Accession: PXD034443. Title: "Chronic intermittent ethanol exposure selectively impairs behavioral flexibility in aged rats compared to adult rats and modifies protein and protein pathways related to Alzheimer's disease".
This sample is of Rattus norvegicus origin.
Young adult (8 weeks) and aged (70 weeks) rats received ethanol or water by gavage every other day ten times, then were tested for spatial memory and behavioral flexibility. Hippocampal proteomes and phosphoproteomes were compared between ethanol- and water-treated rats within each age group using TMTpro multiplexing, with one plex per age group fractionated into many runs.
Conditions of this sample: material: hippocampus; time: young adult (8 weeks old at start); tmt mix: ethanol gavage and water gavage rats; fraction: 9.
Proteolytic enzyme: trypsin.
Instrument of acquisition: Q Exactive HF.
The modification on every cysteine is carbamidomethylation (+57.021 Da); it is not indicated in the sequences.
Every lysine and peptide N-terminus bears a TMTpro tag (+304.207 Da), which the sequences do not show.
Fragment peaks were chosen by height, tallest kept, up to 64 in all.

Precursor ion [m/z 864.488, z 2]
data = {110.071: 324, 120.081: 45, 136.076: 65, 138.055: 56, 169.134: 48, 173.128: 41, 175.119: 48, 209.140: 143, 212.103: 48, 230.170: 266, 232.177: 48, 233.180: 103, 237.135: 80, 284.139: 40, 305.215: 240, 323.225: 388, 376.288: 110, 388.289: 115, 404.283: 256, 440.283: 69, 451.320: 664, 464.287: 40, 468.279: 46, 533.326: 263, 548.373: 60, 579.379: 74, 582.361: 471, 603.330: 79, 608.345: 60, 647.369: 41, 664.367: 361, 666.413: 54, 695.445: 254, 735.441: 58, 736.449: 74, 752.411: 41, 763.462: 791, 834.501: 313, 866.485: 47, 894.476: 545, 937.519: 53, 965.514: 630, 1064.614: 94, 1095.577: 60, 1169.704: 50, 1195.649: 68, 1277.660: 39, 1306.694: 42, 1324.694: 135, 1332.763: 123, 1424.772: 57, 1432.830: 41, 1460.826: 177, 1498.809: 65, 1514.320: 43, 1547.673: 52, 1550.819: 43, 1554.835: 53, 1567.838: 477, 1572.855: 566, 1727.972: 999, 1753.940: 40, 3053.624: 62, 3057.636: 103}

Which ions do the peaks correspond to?
| m/z | ion |
|---|---|
| 451.320 | y1 |
| 579.379 | y2 |
| 666.413 | y3 |
| 763.462 | y4 |
| 834.501 | y5 |
| 1064.614 | y7 |
| 1195.649 | y8 |
| 1324.694 | y9 |
| 404.283 | b1 |
| 533.326 | b2 |
| 664.367 | b3 |
| 894.476 | b5 |
| 965.514 | b6 |
| 1277.660 | b9 |
| 1306.694 | y9-H2O |
| 376.288 | a1 |
| 866.485 | a5 |
| 937.519 | a6 |
| 1727.972 | prec |
| 305.215 | tag ion |

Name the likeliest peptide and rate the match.
  VEMVMAPSQK	99%

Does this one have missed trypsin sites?
It has none.

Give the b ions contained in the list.
b1, b2, b3, b5, b6 and b9.